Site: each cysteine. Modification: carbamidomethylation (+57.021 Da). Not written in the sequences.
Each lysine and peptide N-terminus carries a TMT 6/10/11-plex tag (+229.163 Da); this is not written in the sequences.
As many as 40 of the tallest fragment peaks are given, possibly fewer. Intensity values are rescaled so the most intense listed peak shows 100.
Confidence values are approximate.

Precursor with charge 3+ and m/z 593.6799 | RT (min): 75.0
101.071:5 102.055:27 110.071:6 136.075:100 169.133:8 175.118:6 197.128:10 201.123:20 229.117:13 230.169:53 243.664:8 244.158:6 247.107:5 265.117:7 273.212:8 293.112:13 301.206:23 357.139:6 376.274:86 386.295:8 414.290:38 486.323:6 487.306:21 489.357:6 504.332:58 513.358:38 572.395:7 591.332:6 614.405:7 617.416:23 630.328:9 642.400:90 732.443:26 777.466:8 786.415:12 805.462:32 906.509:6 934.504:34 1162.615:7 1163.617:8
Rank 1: ALVEYEIDLQK (99%)
Modified residues: only the fixed ones | Molecular formula: C76[13C]8H137N15[15N]2O24 | Calculated monoisotopic mass: 1778.0231 Da | Intensity explained: 90% | Backbone bonds with an ion: 10 of 10 | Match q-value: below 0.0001 | Organism: Mus musculus | Neutral mass: 1778.018 Da | Order taken from the database: none
Fragment matches:
101.071 5 Q immonium
102.055 27 E immonium
110.071 6 ?
136.075 100 Y immonium
169.133 8 ?
175.118 6 ?
197.128 10 ?
201.123 20 int. VE-CO
229.117 13 int. VE
230.169 53 intact tag
243.664 8 ?
244.158 6 y2-NH3++
247.107 5 ?
265.117 7 int. EY-CO
273.212 8 a1+
293.112 13 int. EY
301.206 23 b1+
357.139 6 ?
376.274 86 y1+
386.295 8 a2+
414.290 38 b2+
486.323 6 y2-H2O+
487.306 21 y2-NH3+
489.357 6 ?
504.332 58 y2+
513.358 38 b3+
572.395 7 ?
591.332 6 ?
614.405 7 a4+
617.416 23 y3+
630.328 9 ?
642.400 90 b4+
732.443 26 y4+
777.466 8 a5+
786.415 12 ?
805.462 32 b5+
906.509 6 a6+
934.504 34 b6+
1162.615 7 b8+
1163.617 8 b8+ isotope

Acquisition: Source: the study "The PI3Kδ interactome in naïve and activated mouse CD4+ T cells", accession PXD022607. The sample was taken from Mus musculus. Experimental condition: material: CD4+ T cell blasts; extract: streptavidin affinity purification; mixed: p110δ-AviTag vs control pull-down, unstimulated vs TCR-stimulated. The sample was digested using trypsin. MS2 spectra: HCD, acquired on Q Exactive Plus.